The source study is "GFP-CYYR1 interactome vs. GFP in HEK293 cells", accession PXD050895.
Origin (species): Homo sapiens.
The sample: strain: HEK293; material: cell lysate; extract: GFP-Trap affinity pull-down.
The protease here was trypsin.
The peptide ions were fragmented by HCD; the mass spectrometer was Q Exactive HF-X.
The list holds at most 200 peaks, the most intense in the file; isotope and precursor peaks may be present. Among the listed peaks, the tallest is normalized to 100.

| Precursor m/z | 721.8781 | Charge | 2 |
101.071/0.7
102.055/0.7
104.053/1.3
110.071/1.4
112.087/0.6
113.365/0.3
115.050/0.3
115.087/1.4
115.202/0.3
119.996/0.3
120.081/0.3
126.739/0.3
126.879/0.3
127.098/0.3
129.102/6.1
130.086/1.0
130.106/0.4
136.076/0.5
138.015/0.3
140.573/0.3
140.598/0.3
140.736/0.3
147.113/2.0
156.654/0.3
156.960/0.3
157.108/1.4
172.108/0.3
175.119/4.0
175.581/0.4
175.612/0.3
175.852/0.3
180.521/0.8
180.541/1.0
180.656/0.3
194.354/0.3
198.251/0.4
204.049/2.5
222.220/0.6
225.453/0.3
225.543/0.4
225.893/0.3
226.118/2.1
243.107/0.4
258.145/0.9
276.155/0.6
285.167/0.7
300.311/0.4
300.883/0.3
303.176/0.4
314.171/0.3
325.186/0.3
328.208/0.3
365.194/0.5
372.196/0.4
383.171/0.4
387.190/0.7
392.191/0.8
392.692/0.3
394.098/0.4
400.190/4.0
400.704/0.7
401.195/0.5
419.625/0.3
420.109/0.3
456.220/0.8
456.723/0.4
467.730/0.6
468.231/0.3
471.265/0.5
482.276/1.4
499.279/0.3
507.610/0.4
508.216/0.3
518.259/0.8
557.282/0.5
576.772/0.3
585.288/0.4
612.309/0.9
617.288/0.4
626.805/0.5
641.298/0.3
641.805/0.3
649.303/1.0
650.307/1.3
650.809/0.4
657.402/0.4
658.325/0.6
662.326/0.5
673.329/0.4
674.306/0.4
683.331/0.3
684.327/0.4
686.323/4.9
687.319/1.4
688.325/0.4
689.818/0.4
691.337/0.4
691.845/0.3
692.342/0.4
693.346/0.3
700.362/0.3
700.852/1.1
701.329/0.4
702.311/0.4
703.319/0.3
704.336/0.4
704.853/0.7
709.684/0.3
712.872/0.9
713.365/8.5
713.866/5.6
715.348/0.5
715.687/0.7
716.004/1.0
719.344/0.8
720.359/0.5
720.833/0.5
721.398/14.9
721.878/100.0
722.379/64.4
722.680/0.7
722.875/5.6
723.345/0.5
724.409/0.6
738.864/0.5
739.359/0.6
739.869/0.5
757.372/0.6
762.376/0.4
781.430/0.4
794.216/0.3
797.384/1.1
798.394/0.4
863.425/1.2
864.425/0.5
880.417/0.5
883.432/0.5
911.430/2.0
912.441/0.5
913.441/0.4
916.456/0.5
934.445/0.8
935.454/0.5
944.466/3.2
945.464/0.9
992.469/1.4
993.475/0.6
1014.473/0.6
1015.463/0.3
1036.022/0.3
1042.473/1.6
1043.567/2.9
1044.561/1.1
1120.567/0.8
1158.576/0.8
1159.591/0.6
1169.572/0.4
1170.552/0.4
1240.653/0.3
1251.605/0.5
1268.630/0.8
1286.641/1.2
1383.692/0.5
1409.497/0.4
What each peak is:
m/z 721.878: precursor++
m/z 722.379: precursor++ M+1
m/z 713.365: precursor-NH3++
m/z 713.866: precursor-NH3++ M+1
m/z 722.875: precursor++ M+2
m/z 175.119: y1
m/z 400.190: b3
m/z 944.466: b8
m/z 1043.567: y9
m/z 157.108: y1-H2O
m/z 482.276: y4-NH3
m/z 1286.641: y11
m/z 1044.561: y9 M+1
m/z 712.872: precursor-H2O++
m/z 945.464: b8 M+1
m/z 1268.630: b11
m/z 719.344: b6
m/z 1158.576: y10
m/z 101.071: imm(Q)
m/z 285.167: b2
m/z 112.087: imm(R-NH3)
m/z 724.409: y6
m/z 662.326: b5
m/z 136.076: imm(Y)
m/z 1251.605: b11-NH3
m/z 916.456: a8
m/z 401.195: b3 M+1
m/z 1169.572: b10
m/z 383.171: b3-NH3
m/z 701.329: b6-H2O
m/z 585.288: b10++
m/z 372.196: a3
m/z 781.430: y7
m/z 702.311: b6-NH3
m/z 325.186: PQV internal
m/z 703.319: b6-NH3 M+1
m/z 576.772: b10-NH3++
Best match: RQDVYGPQPQVR - 0.99
PTMs: none
Chemical formula: C62H99N21O19
Monoisotopic mass: 1441.7426 Da
Precursor error: -0.7 ppm
Matched intensity: 69%
Bond coverage: 8 of 11
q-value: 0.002
Species: Homo sapiens
Observed mass: 1441.742 Da
Cleavage: one end was not made by the enzyme
Residues whose order the peaks leave open: V4-Y5, P7-Q8, P9-Q10